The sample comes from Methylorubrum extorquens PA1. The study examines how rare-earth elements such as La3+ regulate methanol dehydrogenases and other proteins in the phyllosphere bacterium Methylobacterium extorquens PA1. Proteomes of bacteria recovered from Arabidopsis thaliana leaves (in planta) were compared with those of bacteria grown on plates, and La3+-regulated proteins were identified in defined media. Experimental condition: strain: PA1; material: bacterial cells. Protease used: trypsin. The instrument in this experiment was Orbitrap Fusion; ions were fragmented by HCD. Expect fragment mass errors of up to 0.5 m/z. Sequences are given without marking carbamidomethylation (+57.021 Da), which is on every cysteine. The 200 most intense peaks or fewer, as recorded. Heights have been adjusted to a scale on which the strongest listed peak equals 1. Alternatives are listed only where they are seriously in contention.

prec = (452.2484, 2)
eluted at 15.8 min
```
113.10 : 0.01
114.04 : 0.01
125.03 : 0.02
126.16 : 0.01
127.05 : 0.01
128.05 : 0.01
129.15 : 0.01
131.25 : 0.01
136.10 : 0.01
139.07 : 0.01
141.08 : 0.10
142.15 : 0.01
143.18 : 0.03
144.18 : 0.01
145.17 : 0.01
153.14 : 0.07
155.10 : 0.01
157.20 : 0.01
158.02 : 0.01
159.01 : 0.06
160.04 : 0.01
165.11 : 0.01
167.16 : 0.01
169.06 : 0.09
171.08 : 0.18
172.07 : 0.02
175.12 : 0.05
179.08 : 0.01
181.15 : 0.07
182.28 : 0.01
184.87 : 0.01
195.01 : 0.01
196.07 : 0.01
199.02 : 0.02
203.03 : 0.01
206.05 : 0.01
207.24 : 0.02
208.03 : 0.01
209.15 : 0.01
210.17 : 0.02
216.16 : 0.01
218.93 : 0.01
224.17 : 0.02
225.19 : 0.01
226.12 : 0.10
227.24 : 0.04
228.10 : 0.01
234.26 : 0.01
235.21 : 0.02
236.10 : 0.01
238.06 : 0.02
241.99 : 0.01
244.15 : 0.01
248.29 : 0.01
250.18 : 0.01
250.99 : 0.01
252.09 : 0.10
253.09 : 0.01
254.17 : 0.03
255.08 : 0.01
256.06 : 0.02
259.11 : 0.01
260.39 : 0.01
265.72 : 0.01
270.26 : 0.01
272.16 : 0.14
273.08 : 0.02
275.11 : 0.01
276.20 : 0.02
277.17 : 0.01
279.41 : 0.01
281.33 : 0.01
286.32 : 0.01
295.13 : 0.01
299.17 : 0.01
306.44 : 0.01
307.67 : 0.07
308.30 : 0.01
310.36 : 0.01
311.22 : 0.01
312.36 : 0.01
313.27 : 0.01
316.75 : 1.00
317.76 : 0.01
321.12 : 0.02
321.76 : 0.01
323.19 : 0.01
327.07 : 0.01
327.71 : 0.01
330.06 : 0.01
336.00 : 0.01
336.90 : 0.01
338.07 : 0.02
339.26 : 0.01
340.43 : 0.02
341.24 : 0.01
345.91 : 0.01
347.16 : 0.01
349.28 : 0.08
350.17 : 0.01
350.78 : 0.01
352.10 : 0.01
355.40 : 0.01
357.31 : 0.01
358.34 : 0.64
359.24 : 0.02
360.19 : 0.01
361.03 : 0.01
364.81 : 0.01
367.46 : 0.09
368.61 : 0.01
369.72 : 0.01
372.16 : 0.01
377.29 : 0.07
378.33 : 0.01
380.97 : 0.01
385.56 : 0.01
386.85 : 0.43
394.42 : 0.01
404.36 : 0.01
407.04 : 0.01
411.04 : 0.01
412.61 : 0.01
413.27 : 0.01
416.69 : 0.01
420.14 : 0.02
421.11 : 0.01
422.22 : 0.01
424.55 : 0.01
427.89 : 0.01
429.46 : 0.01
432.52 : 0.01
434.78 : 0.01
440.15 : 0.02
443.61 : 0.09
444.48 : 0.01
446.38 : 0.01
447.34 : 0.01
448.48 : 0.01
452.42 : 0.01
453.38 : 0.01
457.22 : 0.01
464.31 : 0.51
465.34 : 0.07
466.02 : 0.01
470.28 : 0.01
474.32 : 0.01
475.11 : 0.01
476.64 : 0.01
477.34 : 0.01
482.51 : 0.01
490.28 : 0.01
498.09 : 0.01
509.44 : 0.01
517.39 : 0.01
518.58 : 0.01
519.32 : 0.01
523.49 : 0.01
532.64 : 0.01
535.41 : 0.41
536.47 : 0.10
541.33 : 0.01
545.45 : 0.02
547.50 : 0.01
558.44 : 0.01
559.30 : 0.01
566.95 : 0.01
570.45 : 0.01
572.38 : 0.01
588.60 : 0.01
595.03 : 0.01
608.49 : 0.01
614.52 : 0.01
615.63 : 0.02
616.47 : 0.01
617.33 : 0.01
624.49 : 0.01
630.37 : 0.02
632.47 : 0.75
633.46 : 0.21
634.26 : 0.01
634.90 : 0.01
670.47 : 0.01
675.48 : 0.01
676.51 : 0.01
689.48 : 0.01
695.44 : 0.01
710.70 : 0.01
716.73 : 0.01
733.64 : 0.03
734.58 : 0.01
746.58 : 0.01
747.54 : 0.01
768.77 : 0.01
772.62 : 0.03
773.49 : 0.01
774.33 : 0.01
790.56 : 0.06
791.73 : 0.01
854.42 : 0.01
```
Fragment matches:
175.12 y1
276.20 y2
377.29 y3
464.31 y4
535.41 y5
632.47 y6
316.75 y6 2+
733.64 y7
367.46 y7 2+
790.56 y8
171.08 b2
272.16 b3
358.34 y7-H2O 2+
772.62 y8-H2O
386.85 y8-H2O 2+
153.14 b2-H2O
254.17 b3-H2O
143.18 a2
443.61 parent-H2O 2+
378.33 y3 isotope
465.34 y4 isotope
536.47 y5 isotope
633.46 y6 isotope
734.58 y7 isotope
773.49 y8-H2O isotope
791.73 y8 isotope
Best match: LGTPASTTR
Certainty: confident, 99%
Mods: none | Matched intensity: 72% | Cleavages seen: 8 of 8 | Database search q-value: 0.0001